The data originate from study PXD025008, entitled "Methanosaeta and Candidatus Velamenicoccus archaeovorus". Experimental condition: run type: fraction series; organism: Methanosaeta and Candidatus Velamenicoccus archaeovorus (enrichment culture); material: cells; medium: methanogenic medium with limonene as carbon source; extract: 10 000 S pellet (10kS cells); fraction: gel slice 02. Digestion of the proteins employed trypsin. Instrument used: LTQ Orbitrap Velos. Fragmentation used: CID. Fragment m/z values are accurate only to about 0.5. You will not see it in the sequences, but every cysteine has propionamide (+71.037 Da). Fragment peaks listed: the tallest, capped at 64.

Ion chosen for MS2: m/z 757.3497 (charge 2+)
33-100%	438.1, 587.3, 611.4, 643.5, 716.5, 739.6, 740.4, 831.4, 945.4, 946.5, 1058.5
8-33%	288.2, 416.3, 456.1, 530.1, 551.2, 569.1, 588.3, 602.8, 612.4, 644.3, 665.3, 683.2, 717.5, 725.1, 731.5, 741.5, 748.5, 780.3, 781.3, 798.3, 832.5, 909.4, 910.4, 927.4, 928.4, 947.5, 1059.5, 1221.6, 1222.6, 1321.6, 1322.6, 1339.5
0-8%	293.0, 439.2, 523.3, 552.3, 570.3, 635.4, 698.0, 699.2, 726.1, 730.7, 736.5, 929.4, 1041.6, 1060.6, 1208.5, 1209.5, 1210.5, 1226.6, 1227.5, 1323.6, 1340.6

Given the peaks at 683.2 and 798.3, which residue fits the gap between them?
The match is aspartate (D): gap 115.1, residue mass 115.0.

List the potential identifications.
EYYLNDEGNQIR
Estimated probability: 0.99
Not ruled out: none close

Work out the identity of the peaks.
y8: 945.4
y10(2+): 611.4
y8 isotope: 946.5
y7: 831.4
y5: 587.3
y9: 1058.5
y6: 716.5
b3-18: 438.1
precursor-18(2+): 748.5
y9 isotope: 1059.5
y8-17: 928.4
y5 isotope: 588.3
b4-18: 551.2
b3: 456.1
y7 isotope: 832.5
y6 isotope: 717.5
b6-18: 780.3
b11-18: 1321.6
b7: 927.4
y10: 1221.6
b11: 1339.5
y2: 288.2
b7-17: 910.4
b6: 798.3
y10 isotope: 1222.6
b7-18: 909.4
y3 or y7(2+): 416.3
b5: 683.2
b5-18: 665.3
b10: 1226.6
y9-17: 1041.6
y8-17 isotope: 929.4
b10-17: 1209.5
b10-18: 1208.5
b11 isotope: 1340.6
b10 isotope: 1227.5
b2: 293.0
b10-17 isotope: 1210.5

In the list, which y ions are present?
y2, y5, y6, y7, y8, y9 and y10.

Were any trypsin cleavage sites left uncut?
None were missed.

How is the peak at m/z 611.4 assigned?
The signal at m/z 611.4 corresponds to y10(2+), namely the last 10 residues (YLNDEGNQIR), charge 2+.